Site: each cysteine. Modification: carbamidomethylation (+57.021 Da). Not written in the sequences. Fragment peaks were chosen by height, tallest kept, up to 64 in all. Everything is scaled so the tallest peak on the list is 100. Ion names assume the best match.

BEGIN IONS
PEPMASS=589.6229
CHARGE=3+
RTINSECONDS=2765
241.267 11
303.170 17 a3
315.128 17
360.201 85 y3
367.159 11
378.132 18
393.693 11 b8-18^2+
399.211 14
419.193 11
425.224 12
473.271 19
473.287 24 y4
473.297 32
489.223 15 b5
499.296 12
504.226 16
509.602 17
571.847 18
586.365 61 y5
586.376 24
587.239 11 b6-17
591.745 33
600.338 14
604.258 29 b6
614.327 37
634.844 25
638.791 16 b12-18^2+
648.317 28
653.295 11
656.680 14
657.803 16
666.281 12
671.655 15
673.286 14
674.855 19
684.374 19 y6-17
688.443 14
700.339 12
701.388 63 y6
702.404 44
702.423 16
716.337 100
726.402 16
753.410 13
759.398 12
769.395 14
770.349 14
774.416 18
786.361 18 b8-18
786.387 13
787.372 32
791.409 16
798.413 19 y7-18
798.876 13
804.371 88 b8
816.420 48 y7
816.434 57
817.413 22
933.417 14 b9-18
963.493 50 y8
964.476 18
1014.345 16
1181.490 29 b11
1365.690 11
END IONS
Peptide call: KN(+0.98)SSADLSFDDLINAR
Certainty: fairly high, 95%
Chemical formula: C74H119N21O29
Calculated mass: 1765.8483 Da
Explained intensity: 40%
Bond coverage: 8 of 15
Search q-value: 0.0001
Taxon: Chryseobacterium nematophagum

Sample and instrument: The sample under study is from Chryseobacterium nematophagum. Experimental condition: material: culture supernatant (secreted proteins); genotype: wild type; time: overnight culture; extract: TCA precipitation. The protease here was trypsin. Instrument = timsTOF HT.